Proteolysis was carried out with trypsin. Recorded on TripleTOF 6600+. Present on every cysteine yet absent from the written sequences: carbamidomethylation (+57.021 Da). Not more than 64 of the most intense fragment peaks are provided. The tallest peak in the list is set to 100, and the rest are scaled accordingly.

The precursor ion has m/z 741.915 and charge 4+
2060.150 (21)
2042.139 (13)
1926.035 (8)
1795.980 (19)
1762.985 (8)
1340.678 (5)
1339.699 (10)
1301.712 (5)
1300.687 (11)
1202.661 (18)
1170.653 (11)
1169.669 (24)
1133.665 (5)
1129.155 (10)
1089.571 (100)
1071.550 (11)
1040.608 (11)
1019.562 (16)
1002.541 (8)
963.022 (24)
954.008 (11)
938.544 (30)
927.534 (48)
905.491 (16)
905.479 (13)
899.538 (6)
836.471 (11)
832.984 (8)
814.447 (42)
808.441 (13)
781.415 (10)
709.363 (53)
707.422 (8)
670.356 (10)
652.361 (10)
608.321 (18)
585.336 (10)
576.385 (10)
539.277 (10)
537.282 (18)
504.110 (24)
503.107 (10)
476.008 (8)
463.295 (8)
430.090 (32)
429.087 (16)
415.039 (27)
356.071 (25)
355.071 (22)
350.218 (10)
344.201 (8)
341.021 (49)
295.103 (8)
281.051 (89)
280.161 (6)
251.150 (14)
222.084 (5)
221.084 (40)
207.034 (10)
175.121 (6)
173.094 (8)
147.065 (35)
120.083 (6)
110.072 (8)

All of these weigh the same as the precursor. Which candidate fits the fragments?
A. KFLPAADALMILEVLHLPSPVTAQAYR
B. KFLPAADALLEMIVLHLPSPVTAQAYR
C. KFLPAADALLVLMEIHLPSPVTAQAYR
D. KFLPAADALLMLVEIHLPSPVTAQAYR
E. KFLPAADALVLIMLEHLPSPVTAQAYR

B: KFLPAADALLEMIVLHLPSPVTAQAYR.

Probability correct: 0.99
Peak annotations: y1 at 175.121, y4 at 537.282, y5 at 608.321, y6 at 709.363, y7 at 808.441, y8 at 905.479, y10 at 1089.571, y11 at 1202.661, y12 at 1339.699, y12²⁺ at 670.356, y15²⁺ at 832.984, y16 at 1795.980, y17²⁺ at 963.022, y18²⁺ at 1019.562, b8 at 814.447, b9 at 927.534, b10 at 1040.608, b11 at 1169.669, b11²⁺ at 585.336, b12 at 1300.687, b16 at 1762.985, b17²⁺ at 938.544, b19 at 2060.150, y10-H2O at 1071.550, y17-H2O²⁺ at 954.008, b19-H2O at 2042.139, b22-NH3²⁺ at 1170.653, a9 at 899.538, TA internal at 173.094, LH internal at 251.150, MIV internal at 344.201, VLH internal at 350.218, immonium H at 110.072, immonium F at 120.083